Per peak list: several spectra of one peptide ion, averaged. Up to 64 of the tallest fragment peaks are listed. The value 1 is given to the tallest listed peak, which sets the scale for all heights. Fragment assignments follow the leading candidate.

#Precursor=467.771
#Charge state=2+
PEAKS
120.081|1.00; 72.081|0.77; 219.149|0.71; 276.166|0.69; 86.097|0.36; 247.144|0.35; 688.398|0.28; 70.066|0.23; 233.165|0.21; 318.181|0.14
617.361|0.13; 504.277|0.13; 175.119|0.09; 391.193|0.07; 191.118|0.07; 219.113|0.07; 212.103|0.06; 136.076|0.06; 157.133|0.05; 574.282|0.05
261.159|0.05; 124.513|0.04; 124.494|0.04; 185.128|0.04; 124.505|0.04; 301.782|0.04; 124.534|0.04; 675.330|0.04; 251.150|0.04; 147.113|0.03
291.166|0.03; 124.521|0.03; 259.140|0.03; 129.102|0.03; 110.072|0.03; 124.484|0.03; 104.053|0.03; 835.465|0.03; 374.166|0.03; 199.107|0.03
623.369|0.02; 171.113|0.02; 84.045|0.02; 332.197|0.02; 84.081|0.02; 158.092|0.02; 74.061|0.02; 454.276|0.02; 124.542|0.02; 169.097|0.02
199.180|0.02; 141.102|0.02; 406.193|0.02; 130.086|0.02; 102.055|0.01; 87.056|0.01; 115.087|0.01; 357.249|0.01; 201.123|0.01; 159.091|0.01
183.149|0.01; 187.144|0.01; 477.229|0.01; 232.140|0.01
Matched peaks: {"V immonium": 72.081, "T immonium": 74.061, "L/I immonium": 86.097, "F immonium": 120.081, "int(AL-CO)": 157.133, "y1-NH3": 158.092, "y1": 175.119, "int(AL)": 185.128, "int(FA-CO)": 191.118, "int(FA)": 219.113, "a2": 219.149, "b2": 247.144, "y2-NH3": 259.140, "y2": 276.166, "b3": 318.181, "int(FAL)": 332.197, "y3-NH3": 374.166, "y3": 391.193, "y4": 504.277, "y5": 617.361, "y6": 688.398, "y7": 835.465}
Interpretation: VFALIDTR (confident)
Monoisotopic mass: 933.5284 Da | Bonds covered: 7 of 7 | Residues whose order the peaks leave open: none

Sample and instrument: Taxonomy: Escherichia coli. The fragmentation method was HCD.